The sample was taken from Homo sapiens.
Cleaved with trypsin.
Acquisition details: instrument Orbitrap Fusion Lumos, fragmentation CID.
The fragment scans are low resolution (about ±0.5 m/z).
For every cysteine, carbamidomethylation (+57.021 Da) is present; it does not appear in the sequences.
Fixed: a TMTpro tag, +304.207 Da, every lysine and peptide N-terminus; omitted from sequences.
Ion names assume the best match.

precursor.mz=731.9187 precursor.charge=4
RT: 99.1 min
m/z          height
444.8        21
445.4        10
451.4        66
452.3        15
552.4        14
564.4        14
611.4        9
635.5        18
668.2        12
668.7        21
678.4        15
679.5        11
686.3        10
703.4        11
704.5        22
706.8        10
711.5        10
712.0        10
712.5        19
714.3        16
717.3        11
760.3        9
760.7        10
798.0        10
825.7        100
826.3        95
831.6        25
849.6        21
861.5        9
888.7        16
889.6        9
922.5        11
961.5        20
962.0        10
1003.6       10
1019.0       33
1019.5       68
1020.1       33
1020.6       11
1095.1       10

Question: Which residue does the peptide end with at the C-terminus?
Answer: K = lysine.

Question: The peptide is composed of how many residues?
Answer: Peptide length = 17 residues.

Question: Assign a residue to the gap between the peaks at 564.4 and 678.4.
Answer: That is a gap of 114.0, so it matches asparagine (N) (residue mass 114.0).

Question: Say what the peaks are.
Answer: 826.3 -> b8++; 1019.5 -> b12++; 451.4 -> y1+; 444.8 -> y5++; 961.5 -> b11++; 712.5 -> b3+; 888.7 -> y5+; 678.4 -> y3+; 564.4 -> y2+; 1003.6 -> y6+; 861.5 -> b9++; 889.6 -> y5+ iso1

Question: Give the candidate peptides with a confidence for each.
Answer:
1. FYPDKIDYASLDPLNIK - 0.99